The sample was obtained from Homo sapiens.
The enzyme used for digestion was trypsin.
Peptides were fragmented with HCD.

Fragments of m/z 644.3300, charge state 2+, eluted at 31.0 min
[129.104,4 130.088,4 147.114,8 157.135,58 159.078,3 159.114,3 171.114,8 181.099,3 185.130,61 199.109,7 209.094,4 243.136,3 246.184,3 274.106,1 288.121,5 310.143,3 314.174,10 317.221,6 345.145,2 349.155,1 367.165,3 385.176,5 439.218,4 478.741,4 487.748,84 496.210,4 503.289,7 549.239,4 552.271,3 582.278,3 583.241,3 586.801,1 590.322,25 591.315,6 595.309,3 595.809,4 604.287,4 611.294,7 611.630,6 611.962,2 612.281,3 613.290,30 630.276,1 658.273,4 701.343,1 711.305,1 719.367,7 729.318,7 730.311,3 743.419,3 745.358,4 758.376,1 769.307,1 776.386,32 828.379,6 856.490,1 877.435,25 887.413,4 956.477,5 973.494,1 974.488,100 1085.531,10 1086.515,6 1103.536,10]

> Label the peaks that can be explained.
  147.114 y1
  246.184 y2
  317.221 y3
  503.289 y5
  590.322 y6
  719.367 y7
  776.386 y8
  877.435 y9
  439.218 y9(2+)
  974.488 y10
  487.748 y10(2+)
  1103.536 y11
  552.271 y11(2+)
  185.130 b2
  314.174 b3
  129.104 y1-H2O
  130.088 y1-NH3
  758.376 y8-H2O
  956.477 y10-H2O
  478.741 y10-H2O(2+)
  1085.531 y11-H2O
  1086.515 y11-NH3
  157.135 a2
  159.078 internal-TG
  171.114 internal-AV
  181.099 internal-PT-H2O
  199.109 internal-PT
  243.136 internal-LE
  274.106 internal-GQ[+0.9840]S
  288.121 internal-TGQ[+0.9840]
  345.145 internal-SGEA
  385.176 internal-EPTG

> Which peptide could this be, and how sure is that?
  ALEPTGQ[+0.9840]SGEAVK (confidence 99%)

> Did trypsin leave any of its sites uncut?
Count: 0.

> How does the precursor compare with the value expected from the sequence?
The calculated m/z is 644.3250, so the error is +7.8 ppm.